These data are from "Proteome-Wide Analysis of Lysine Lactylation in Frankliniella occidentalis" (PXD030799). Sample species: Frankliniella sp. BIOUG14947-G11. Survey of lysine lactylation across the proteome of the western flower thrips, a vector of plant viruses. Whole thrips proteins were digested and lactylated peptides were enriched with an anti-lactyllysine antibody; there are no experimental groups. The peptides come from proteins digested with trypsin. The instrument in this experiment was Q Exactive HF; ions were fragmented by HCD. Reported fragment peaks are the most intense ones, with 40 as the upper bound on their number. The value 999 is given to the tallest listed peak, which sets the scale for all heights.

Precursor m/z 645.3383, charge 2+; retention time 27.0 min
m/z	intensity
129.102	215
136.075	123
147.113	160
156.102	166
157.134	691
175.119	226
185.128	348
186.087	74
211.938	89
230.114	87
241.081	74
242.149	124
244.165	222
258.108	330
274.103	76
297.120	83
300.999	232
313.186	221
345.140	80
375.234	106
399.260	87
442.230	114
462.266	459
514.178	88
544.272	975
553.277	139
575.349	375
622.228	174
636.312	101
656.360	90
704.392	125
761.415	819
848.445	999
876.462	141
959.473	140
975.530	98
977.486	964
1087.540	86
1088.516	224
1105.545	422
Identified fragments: y1 at 175.119; y2 at 375.234; y3 at 462.266; y4 at 575.349; y5 at 704.392; y6 at 761.415; y7 at 848.445; y8 at 977.486; y9 at 1105.545; y9++ at 553.277; b2 at 185.128; b3 at 313.186; b4 at 442.230; y8-H2O at 959.473; y9-H2O at 1087.540; y9-NH3 at 1088.516; y9-H2O++ at 544.272; a2 at 157.134; internal-QE-CO at 230.114; internal-LQ at 242.149; internal-QE at 258.108; internal-ESG at 274.103; internal-QES at 345.140
Match: ALQESGELSK(+72.02)R
Estimated confidence: 0.90
Could also be: nothing close
Mods: lactylation on K10; Theoretical neutral mass: 1288.6623 Da; Error: -0.2 ppm; Backbone bonds with an ion: 9 of 10; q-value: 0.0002; Protein: Glutaredoxin-2, mitochondrial (LOC113209275, A0A6J1SMG2); Residues: 108-118; Measured neutral mass: 1288.662 Da